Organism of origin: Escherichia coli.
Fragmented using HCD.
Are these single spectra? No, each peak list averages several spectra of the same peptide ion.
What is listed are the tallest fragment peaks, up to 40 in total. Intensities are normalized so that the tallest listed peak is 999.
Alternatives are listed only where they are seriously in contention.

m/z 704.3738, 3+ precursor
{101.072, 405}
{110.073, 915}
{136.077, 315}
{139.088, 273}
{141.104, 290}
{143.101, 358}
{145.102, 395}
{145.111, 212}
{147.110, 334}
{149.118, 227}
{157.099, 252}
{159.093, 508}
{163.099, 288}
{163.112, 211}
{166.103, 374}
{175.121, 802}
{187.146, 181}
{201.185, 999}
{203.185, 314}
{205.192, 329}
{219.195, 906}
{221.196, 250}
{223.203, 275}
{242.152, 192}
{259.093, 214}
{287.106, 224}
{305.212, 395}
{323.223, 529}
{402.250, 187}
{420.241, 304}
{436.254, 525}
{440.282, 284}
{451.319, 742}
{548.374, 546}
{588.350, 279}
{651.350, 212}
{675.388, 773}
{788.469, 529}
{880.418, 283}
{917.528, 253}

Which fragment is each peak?
imm Q at 101.072; y1 at 175.121; intact tag at 305.212; y3 at 402.250; b1 at 436.254; y5 at 588.350; b3 at 651.350; y6 at 675.388; y7 at 788.469; b5 at 880.418

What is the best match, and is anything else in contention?
(+304.21)-MTNNDTTLQLSSVLNR 99%

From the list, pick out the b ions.
b1, b3 and b5.